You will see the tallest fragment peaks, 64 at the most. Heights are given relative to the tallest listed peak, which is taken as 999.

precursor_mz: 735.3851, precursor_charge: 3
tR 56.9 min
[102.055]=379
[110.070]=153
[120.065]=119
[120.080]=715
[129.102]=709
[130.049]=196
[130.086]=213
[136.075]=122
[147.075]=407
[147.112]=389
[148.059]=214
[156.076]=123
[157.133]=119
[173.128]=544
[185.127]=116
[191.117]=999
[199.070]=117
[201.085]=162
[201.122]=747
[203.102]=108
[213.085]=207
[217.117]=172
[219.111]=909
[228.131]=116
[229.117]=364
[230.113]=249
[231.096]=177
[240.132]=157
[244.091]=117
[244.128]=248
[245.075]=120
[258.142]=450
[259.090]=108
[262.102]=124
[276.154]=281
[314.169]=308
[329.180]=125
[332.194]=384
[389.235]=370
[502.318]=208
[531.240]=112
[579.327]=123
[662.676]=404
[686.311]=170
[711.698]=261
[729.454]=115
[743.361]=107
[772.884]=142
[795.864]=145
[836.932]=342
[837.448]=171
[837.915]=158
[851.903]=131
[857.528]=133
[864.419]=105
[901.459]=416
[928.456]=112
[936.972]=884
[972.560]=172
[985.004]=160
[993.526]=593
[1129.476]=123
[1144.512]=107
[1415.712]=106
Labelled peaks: 147.11 is y1 +K | 276.15 is y2 +E | 389.24 is y3 +I | 502.32 is y4 +I | 729.45 is y6 +NI | 857.53 is y7 +K | 972.56 is y8 +D | 579.33 is y10(2+) +NA | 1415.71 is y12 +EE | 772.88 is y13(2+) +E | 836.93 is y14(2+) +K | 901.46 is y15(2+) +E | 936.97 is y16(2+) +A | 993.53 is y17(2+) +I | 662.68 is y17(3+) | 711.70 is y18(3+) +F | 219.11 is b2 +AF | 332.19 is b3 +I | 851.90 is b15(2+) | 129.10 is y1-H2O | 130.09 is y1-NH3 | 258.14 is y2-H2O | 928.46 is y16-NH3(2+) | 985.00 is y17-NH3(2+) | 1144.51 is b10-NH3 | 191.12 is a2 | 157.13 is IA-CO internal | 185.13 is IA internal | 201.09 is AE internal | 228.13 is NI internal | 231.10 is EE-CO internal | 244.09 is EN internal | 244.13 is DK internal | 259.09 is EE internal | 314.17 is IAE internal | 329.18 is AEK internal | 102.06 is E immonium | 120.08 is F immonium
Best hit: AFIAEKEEENADKNIIIEK - 99%
Modifications: none
Formula: C97H158N24O34
Calculated mass: 2203.1372 Da
Precursor mass error: -1.7 ppm
Cleavages seen: 15 of 18
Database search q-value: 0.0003

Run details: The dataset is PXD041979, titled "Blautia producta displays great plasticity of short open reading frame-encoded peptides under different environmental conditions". Organism: Blautia producta ATCC 27340 = DSM 2950. Recorded for this sample: strain: DSM 2950; genome: CP039126; material: cells; time: exponential phase; medium: YCFA; extract: low-molecular-weight fraction, basic depletion (ACN/TEAB). Digested with trypsin. Fragmented by HCD.